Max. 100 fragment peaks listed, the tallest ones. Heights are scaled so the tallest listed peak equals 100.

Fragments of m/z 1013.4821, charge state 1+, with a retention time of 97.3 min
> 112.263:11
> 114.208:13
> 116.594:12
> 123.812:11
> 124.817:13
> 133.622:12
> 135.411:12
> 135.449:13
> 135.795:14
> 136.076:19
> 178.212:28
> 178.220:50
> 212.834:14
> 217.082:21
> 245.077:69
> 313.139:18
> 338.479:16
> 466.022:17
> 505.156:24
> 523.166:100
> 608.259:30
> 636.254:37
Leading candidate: DEYDILVF [90%]
Modified residues: none
Calculated monoisotopic mass: 1012.4753 Da
Mass error: -0.5 ppm
Intensity explained: 54%
Precursor neutral mass: 1012.475 Da
Order not fixed by the main ion series: D1-E2, Y3-D4, L6-F8
Ions assigned: b4 (523.17); b2 (245.08); b5 (636.25); a5 (608.26); b4-H2O (505.16); a2 (217.08); immonium Y (136.08)

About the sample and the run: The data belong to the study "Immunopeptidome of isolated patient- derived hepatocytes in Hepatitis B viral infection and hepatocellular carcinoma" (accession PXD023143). The sample was prepared from Homo sapiens. Conditions of this sample: extract: HLA-I bound peptides (immunoprecipitation). Data were acquired on peptides that had not been treated with a protease. The peptide ions were fragmented by HCD; the mass spectrometer was Orbitrap Fusion Lumos.